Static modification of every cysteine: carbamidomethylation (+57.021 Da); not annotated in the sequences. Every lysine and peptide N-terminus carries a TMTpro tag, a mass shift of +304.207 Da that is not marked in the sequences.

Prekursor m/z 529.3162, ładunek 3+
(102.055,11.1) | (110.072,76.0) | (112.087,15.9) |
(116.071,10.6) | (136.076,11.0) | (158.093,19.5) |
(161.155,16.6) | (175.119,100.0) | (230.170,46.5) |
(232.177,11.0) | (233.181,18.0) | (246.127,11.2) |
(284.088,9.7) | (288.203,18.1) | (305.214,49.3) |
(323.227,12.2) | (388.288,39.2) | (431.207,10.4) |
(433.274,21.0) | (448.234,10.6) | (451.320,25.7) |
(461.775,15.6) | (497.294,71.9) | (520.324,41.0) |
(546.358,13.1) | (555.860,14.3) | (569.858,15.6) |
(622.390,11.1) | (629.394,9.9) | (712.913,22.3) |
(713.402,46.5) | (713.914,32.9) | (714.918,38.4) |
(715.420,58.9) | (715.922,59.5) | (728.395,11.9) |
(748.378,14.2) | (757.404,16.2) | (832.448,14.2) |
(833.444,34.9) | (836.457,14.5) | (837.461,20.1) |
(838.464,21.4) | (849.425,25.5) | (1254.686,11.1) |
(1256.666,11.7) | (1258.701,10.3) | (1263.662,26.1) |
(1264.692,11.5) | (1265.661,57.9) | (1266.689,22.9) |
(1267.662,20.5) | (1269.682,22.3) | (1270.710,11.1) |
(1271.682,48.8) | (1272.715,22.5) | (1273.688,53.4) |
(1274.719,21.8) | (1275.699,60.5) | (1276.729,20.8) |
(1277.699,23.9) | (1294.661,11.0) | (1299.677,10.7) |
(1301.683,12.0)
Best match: KTSNVCIR
Estimated confidence: almost certain
Mods: only the fixed ones | Molecular formula: C55[13C]14H122N16[15N]4O19S | Monoisotopic mass: 1584.9267 Da | Explained intensity: 19% | Bonds covered: 6 of 7 | Source protein: SWI/SNF-related matrix-associated actin-dependent regulator of chromatin subfamily A member 1 (SMARCA1, P28370) | Position in protein: 163-170 | Species: Homo sapiens | Neutral mass: 1584.927 Da | Stretches of unproven order: S3-N4
Explained peaks:
imm. R-NH3: 112.087
y1-NH3: 158.093
y1: 175.119
y2: 288.203
whole tag: 305.214
y3-NH3: 431.207
y3: 448.234
b4^2: 520.324
b5^2: 569.858
y6: 748.378
y7: 849.425

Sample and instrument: Experimental condition: organism: Homo sapiens; influenza A virus; strain: A549; material: cells; fraction: F14. Protein cleavage by trypsin. The technique used to fragment the peptides was HCD.